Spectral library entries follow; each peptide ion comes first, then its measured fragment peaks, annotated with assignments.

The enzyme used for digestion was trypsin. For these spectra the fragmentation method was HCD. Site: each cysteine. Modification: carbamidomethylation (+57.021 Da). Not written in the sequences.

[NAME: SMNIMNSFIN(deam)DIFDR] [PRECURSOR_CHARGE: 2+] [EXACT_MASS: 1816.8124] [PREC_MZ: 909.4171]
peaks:
1. [175.1188]=612 y1
2. [185.1656]=377
3. [191.0849]=279 a2
4. [200.1401]=349 int NI-CO
5. [211.1439]=124
6. [213.1615]=132
7. [219.0801]=347 b2
8. [228.1340]=184 int NI
9. [229.4944]=149
10. [233.1653]=121
11. [235.1124]=133
12. [285.7607]=131
13. [333.1226]=999 b3
14. [371.1433]=137
15. [418.2131]=224 a4
16. [446.2063]=186 b4
17. [470.2173]=136
18. [531.1140]=135
19. [550.3001]=371 y4
20. [665.3240]=664 y5
21. [740.6533]=132
22. [780.3517]=659 y6
23. [893.4366]=399 y7
24. [1040.5115]=328 y8
25. [1127.5398]=378 y9
26. [1224.5605]=219 y10-NH3
27. [1241.5748]=554 y10
28. [1355.5933]=187 y11-NH3
29. [1372.6140]=811 y11
30. [1419.6975]=167
//
Probability correct: 0.99